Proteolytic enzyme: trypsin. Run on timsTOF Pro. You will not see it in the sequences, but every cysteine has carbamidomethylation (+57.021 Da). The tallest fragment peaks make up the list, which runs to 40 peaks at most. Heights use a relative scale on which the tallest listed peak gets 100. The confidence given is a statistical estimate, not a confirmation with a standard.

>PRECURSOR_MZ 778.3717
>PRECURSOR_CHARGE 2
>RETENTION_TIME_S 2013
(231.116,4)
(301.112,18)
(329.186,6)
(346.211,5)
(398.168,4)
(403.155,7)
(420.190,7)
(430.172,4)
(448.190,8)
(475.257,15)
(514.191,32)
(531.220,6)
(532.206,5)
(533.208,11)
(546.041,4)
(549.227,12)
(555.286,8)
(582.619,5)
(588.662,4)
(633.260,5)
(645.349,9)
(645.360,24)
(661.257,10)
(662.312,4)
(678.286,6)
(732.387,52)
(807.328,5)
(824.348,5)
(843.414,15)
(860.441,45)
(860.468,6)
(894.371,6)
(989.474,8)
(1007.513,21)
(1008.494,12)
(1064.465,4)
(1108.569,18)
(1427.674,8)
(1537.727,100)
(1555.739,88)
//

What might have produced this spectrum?
QGDFTFQSGLEQAK, 0.99

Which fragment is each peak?
* 301.112 = b3
* 329.186 = y3-NH3
* 346.211 = y3
* 420.190 = a4
* 430.172 = b4-H2O
* 448.190 = b4
* 475.257 = y4
* 531.220 = b5-H2O
* 532.206 = b5-NH3
* 549.227 = b5
* 645.360 = y6
* 678.286 = b6-H2O
* 732.387 = y7
* 807.328 = b7-NH3
* 824.348 = b7
* 843.414 = y8-NH3
* 860.441 = y8
* 894.371 = b8-NH3
* 1007.513 = y9
* 1064.465 = b10-NH3
* 1108.569 = y10
* 1427.674 = y13
* 1555.739 = prec

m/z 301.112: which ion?
m/z 301.112 is assigned as b3, that is, the first 3 residues (QGD), charge 1+.